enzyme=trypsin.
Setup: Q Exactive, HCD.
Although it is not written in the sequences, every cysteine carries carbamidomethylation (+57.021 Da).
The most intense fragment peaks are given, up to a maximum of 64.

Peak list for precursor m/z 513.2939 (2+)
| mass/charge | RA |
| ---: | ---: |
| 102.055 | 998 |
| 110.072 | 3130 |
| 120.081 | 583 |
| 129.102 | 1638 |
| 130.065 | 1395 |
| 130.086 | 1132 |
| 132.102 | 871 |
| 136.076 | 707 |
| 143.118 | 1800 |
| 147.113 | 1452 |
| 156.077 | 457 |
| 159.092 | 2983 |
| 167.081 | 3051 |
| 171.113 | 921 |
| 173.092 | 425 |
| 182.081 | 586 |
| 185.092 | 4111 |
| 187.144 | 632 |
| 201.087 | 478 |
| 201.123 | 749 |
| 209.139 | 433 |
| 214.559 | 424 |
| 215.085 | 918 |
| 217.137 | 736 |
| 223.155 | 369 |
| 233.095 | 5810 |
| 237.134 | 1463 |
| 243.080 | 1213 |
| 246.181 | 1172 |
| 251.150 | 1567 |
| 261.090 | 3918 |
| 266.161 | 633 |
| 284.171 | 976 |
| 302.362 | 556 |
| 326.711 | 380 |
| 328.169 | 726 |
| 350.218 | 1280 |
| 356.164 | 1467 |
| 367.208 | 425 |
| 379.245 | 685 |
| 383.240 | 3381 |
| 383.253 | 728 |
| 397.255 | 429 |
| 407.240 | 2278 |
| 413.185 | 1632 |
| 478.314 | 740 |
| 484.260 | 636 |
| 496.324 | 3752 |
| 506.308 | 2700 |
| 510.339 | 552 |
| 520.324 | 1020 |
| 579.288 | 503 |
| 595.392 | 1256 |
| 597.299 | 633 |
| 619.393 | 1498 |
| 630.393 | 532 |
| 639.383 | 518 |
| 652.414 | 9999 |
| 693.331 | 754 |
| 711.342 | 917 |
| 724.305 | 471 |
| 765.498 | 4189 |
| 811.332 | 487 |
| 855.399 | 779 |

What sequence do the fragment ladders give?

Precursor (2+) at m/z 513.2939: neutral mass 1024.573 Da.

Series: y; read from: C-terminus; start: water plus a proton (19.018):
y1 147.113: +128.095 = K
y2 246.181: +99.068 = V
y3 383.240: +137.059 = H
y4 496.324: +113.084 = L/I
y5 595.392: +99.068 = V
y6 652.414: +57.022 = G
y7 765.498: +113.084 = L/I
Subtract the last y ion from the whole peptide (MH+): 260.08 = possibly E + M

Together the steps give [260.08]LGVLHVK, with each open stretch written as its mass. I and L are not distinguished.

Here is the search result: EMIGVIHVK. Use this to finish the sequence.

Gap 260.08 -> EM (260.083)
The whole peptide comes to 1024.574 Da, against 1024.573 measured.

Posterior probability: 99%
Peaks accounted for:
102.055  a1
110.072  immonium H
129.102  y1-H2O
130.086  y1-NH3
143.118  internal IG-CO
147.113  y1
171.113  internal IG
209.139  internal HV-CO
223.155  internal IH-CO
233.095  a2
237.134  internal HV
243.080  b2-H2O
246.181  y2
251.150  internal IH
261.090  b2
326.711  y6++
350.218  internal VIH
356.164  b3-H2O
383.240  y3
383.253  y7++
407.240  internal GVIH
413.185  b4-H2O
478.314  y4-H2O
496.324  y4
595.392  y5
652.414  y6
765.498  y7